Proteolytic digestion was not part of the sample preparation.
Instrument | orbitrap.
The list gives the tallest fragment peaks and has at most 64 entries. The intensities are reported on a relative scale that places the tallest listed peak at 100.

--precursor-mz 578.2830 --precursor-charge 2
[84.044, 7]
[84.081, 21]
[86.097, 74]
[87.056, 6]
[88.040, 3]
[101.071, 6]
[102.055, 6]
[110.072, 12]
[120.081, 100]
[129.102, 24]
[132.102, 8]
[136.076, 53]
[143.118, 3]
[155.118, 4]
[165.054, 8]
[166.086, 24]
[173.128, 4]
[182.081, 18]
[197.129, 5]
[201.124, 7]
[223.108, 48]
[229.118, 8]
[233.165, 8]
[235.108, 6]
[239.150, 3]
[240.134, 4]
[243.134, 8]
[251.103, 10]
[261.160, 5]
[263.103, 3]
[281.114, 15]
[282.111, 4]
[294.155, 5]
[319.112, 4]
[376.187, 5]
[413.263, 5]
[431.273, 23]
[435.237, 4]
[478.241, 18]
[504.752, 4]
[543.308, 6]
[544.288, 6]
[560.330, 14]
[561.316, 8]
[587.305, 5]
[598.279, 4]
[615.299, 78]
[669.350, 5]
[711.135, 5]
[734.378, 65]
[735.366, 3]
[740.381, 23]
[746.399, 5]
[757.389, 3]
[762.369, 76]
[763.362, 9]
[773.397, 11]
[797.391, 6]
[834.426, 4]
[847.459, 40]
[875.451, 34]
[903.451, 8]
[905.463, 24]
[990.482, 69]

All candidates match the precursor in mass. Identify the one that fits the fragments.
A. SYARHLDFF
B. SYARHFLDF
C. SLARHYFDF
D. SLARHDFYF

B.

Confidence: 99%
Ions assigned: 86.097: imm(L/I); 88.040: imm(D); 110.072: imm(H); 120.081: imm(F); 136.076: imm(Y); 166.086: y1; 201.124: int. LD-28; 223.108: a2; 229.118: int. LD; 233.165: int. FL-28; 235.108: int. YA; 251.103: b2; 261.160: int. FL; 263.103: y2-18; 281.114: y2; 376.187: y3-18; 478.241: b4; 587.305: a5; 598.279: b5-17; 615.299: b5; 734.378: a6; 762.369: b6; 834.426: y6; 847.459: a7; 875.451: b7; 905.463: y7; 990.482: b8